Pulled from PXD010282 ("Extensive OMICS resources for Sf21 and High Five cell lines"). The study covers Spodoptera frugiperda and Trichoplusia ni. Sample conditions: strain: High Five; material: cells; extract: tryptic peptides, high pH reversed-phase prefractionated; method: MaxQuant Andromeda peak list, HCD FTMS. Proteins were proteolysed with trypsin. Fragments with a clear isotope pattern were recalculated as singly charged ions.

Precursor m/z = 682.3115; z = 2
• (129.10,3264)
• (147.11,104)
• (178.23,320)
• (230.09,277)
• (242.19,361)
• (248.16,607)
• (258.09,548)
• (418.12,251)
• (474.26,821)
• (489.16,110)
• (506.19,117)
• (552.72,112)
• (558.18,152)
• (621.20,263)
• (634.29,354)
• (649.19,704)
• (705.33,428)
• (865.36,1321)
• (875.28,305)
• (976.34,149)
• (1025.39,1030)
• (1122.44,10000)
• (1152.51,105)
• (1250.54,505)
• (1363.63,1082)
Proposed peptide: LKPC(+57.02)C(+57.02)AC(+57.02)PETK (confident)
Modified residues: carbamidomethylation on C4, carbamidomethylation on C5 and carbamidomethylation on C7; Elemental formula: C55H94N16O18S3; Error: -0.7 ppm; Backbone bonds with an ion: 9 of 10; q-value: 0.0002; Protein: Cytochrome c oxidase copper chaperone (SFRICE_022605, A0A2H1WXW4); Protein's organism: Spodoptera frugiperda; Residues whose order the peaks leave open: P8-E9
Matched peaks: [(1122.44, "y9"), (129.10, "y1-H2O"), (865.36, "y7"), (1025.39, "y8"), (474.26, "y4"), (649.19, "internal PC(+57.02)C(+57.02)AC(+57.02)"), (248.16, "y2"), (258.09, "internal PC(+57.02)"), (1250.54, "y10"), (705.33, "y6"), (242.19, "b2"), (634.29, "y5"), (230.09, "internal PC(+57.02)-CO"), (418.12, "internal PC(+57.02)C(+57.02)"), (552.72, "y9-H2O 2+"), (489.16, "internal PC(+57.02)C(+57.02)A"), (147.11, "y1")]